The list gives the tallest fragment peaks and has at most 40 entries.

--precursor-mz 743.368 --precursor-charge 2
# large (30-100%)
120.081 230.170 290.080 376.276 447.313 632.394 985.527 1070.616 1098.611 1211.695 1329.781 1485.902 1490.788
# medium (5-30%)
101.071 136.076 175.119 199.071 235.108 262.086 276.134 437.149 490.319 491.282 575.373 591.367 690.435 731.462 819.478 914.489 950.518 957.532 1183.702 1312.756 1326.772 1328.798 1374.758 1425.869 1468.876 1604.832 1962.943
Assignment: C(cam)EFVMEVTNK(tmt) - almost certain, 99%
Modified residues: carbamidomethylation on C1 and a TMT 6/10/11-plex tag on K10
Chemical formula: C61[13C]4H105N14[15N]O20S2
Theoretical neutral mass: 1484.7206 Da
Matched intensity: 30%
Bonds covered: 8 of 9
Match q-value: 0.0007
Protein match: UTP--glucose-1-phosphate uridylyltransferase (UGP2, Q16851)
Species: Homo sapiens
Order not fixed by the main ion series: C1-E2
What each peak is: 120.081 -> F immonium; 230.170 -> tag ion; 262.086 -> a2; 290.080 -> b2; 376.276 -> y1; 437.149 -> b3; 490.319 -> y2; 591.367 -> y3; 690.435 -> y4; 819.478 -> y5; 950.518 -> y6

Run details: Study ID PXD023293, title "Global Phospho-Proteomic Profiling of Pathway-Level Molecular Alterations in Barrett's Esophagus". The sample was obtained from Homo sapiens. Recorded for this sample: material: esophageal biopsy; multiplexed: Barrett's esophagus, paired adjacent normal and non-Barrett's control biopsies. The proteins were cleaved with trypsin. Source instrument: Q Exactive HF-X. Fragment m/z values are singly charged equivalents where a charge could be assigned, and as recorded otherwise.